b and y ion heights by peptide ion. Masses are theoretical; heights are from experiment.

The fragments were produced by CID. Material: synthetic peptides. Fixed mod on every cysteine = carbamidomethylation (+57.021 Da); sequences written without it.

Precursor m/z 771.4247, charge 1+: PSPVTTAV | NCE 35
282.145[3] [b3]
381.213[17] [b4]
482.261[12] [b5]
583.309[24] [b6]
587.340[18] [y6]
654.346[100] [b7]

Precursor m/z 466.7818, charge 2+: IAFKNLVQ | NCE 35
147.076[28] [y1]
185.128[20] [b2]
246.145[8] [y2]
287.671[3] [b5^2]
332.197[5] [b3]
359.229[1] [y3]
374.721[8] [y6^2]
393.747[8] [b7^2]
410.240[3] [y7^2]
460.292[4] [b4]
574.335[2] [b5]
601.367[9] [y5]
687.419[13] [b6]
748.435[59] [y6]
786.487[100] [b7]
819.472[8] [y7]

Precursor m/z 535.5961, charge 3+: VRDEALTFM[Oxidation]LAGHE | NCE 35
256.177[2] [b2]
263.635[2] [y5^2]
285.119[6] [y2]
286.145[2] [b5^2]
337.152[11] [y6^2]
342.141[80] [y3]
342.687[13] [b6^2]
371.204[3] [b3]
393.211[14] [b7^2]
410.687[32] [y7^2]
413.178[50] [y4]
461.210[21] [y8^2]
466.745[21] [b8^2]
500.246[8] [b4]
517.752[19] [y9^2]
526.262[52] [y5]
540.263[9] [b9^2]
553.271[3] [y10^2]
571.283[11] [b5]
596.805[37] [b10^2]
632.324[82] [b11^2]
660.834[6] [b12^2]
673.297[44] [y6]
675.306[6] [y12^2]
684.367[23] [b6]
729.364[100] [b13^2]
753.356[2] [y13^2]
785.415[16] [b7]
820.366[15] [y7]
921.413[7] [y8]
932.484[5] [b8]
1079.519[3] [b9]